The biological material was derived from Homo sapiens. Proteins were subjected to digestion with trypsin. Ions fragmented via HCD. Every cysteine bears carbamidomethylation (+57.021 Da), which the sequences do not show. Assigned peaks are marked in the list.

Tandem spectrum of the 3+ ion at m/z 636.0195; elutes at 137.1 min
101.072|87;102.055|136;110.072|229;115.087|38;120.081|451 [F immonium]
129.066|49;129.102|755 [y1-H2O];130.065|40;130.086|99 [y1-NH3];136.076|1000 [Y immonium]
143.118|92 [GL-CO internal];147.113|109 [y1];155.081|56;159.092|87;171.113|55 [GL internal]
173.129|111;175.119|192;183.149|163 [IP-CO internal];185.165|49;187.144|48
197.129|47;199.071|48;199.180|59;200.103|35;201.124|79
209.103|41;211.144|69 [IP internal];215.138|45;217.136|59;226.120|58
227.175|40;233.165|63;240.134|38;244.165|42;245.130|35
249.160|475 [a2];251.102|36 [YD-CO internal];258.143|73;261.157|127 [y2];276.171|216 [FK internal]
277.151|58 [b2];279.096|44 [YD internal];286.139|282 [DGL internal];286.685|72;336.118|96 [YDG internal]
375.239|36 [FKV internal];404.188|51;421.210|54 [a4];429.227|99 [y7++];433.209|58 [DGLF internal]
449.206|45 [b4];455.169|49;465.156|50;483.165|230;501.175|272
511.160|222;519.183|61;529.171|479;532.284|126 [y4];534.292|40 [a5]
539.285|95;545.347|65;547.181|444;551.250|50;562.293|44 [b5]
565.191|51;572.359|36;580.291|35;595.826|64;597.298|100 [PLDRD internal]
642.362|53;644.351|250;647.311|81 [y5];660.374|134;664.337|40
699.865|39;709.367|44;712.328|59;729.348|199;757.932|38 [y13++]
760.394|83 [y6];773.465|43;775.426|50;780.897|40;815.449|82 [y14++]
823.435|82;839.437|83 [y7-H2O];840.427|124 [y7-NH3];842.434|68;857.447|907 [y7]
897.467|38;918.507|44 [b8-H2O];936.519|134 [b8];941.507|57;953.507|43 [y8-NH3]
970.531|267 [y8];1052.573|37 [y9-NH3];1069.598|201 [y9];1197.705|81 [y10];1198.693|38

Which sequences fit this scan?
LYDGLFKVIPLDRDNK
How sure: almost certain, 99%

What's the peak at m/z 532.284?
The annotation at m/z 532.284 is y4, which stands for the last 4 residues (RDNK), charge 1+.

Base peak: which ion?
The ion observed at m/z 136.076 is Y immonium. It represents the immonium ion of tyrosine.

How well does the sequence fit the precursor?
We calculate m/z 636.0193, so the error is +0.4 ppm.

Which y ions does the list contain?
y1, y2, y4, y5, y6, y7, y8, y9, y10, y13 and y14.